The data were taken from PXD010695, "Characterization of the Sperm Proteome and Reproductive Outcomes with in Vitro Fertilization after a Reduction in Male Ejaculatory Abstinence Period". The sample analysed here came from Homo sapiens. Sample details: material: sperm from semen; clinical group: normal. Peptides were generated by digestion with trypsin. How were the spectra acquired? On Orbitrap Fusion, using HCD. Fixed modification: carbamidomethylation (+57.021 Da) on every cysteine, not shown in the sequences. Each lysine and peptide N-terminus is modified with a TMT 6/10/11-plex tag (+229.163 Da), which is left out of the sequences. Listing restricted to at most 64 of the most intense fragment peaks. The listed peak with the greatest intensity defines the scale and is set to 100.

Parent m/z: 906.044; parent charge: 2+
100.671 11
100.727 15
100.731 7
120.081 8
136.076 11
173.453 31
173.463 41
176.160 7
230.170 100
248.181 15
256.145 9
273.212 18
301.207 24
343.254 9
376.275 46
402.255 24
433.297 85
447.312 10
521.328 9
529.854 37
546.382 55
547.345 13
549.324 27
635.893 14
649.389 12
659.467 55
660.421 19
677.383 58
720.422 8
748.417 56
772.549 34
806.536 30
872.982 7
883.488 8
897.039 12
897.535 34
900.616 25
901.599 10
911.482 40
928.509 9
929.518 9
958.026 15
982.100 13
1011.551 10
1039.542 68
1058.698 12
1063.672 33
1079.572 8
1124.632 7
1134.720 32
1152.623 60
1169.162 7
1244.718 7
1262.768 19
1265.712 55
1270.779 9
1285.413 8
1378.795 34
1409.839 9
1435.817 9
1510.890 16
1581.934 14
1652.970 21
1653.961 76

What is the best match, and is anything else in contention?
ATFQAYQILIGK
P(correct): 99%

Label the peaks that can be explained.
376.275 [y1]; 433.297 [y2]; 546.382 [y3]; 659.467 [y4]; 772.549 [y5]; 900.616 [y6]; 1063.672 [y7]; 1134.720 [y8]; 1262.768 [y9]; 1409.839 [y10]; 1510.890 [y11]; 301.207 [b1]; 402.255 [b2]; 549.324 [b3]; 677.383 [b4]; 748.417 [b5]; 911.482 [b6]; 1039.542 [b7]; 1152.623 [b8]; 1265.712 [b9]; 1378.795 [b10]; 1435.817 [b11]; 273.212 [a1]; 521.328 [a3]; 649.389 [a4]; 720.422 [a5]; 883.488 [a6]; 1011.551 [a7]; 1124.632 [a8]; 897.039 [precursor-H2O²⁺]; 897.535 [precursor-NH3²⁺]; 120.081 [immonium F]; 136.076 [immonium Y]; 230.170 [cleaved tag]

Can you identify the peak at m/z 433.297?
At m/z 433.297 the ion is y2, which denotes the last 2 residues (GK), charge 1+.